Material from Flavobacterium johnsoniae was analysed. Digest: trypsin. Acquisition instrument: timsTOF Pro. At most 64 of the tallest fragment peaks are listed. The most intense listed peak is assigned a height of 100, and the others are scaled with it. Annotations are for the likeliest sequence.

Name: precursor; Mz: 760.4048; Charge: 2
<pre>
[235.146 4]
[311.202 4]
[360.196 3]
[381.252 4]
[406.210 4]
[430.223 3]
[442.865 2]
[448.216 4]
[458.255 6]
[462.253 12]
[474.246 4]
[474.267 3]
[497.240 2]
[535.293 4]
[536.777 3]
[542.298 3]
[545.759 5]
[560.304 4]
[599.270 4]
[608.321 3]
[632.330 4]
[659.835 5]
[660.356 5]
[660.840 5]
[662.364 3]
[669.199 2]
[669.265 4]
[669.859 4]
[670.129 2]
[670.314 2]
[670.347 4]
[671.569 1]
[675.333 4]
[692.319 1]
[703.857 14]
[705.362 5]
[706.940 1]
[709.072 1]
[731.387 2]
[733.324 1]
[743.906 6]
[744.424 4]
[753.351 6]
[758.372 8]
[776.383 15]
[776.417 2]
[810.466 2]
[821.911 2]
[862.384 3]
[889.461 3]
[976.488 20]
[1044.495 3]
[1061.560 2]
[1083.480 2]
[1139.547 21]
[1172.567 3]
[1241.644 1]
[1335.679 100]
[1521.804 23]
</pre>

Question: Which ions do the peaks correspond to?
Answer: 462.253 y4, 776.383 y7 +DQA, 889.461 y8 +L, 976.488 y9 +S, 1139.547 y10 +Y, 1335.679 y12 +PV, 703.857 y13 2+ +A, 381.252 b4, 744.424 b7 +YSL, 758.372 y7-H2O, 659.835 y12-NH3 2+, 560.304 int(PVYSL), 675.333 int(PVYSLD)

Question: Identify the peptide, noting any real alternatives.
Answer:
* LAPVYSLDQADTVK	0.99

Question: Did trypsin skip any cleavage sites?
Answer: It has none.

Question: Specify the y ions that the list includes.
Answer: y4, y7, y8, y9, y10, y12 and y13.

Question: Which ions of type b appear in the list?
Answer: b4 and b7.

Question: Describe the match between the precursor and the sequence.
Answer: The error is +1.4 ppm relative to the theoretical m/z of 760.4038.